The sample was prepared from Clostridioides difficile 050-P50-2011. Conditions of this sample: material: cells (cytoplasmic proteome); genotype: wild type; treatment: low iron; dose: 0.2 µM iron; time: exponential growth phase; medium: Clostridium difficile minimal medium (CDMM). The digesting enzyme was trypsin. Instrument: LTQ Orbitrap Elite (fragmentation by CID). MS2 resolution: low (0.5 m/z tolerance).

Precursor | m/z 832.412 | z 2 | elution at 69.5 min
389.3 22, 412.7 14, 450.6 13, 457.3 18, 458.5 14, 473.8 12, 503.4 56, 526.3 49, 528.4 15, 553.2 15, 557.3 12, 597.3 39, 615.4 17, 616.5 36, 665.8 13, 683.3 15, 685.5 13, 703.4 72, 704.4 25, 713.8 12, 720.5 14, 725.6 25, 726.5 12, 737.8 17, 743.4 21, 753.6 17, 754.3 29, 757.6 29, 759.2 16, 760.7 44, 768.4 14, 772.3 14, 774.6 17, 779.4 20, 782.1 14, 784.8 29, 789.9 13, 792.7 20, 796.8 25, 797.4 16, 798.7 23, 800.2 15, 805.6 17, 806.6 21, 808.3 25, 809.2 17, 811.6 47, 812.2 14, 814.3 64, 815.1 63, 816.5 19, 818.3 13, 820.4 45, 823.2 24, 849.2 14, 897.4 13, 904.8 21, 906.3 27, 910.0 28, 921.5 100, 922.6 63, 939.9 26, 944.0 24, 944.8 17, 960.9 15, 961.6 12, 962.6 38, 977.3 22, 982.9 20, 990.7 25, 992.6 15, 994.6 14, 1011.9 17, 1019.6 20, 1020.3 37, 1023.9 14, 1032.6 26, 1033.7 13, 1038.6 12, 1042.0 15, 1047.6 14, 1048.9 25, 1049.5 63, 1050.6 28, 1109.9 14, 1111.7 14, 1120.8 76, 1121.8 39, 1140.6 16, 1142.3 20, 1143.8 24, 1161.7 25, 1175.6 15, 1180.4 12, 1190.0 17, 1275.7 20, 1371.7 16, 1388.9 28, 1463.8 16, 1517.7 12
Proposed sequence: SIDDLAQSMSLNIEK (confidence 99%)
Formula: C69H118N18O27S | Share of listed intensity explained: 35% | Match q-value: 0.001 | Taxon: Clostridioides difficile | Neutral mass: 1662.809 Da | Residues the ladder does not order: S1-I2, D3-L5, S8-M9
Labelled peaks: y3 = 389.3; y4 = 503.4; b5-H2O = 526.3; b6-H2O = 597.3; b6 = 615.4; y5 = 616.5; y6-H2O = 685.5; y6 = 703.4; y6 M+1 = 704.4; b7 = 743.4; y8 = 921.5; y8 M+1 = 922.6; b9 = 961.6; y9 = 1049.5; y9 M+1 = 1050.6; y10 = 1120.8; y10 M+1 = 1121.8; b11 = 1161.7; b12 = 1275.7; b13-NH3 = 1371.7; b13 = 1388.9; y13 = 1463.8; b14 = 1517.7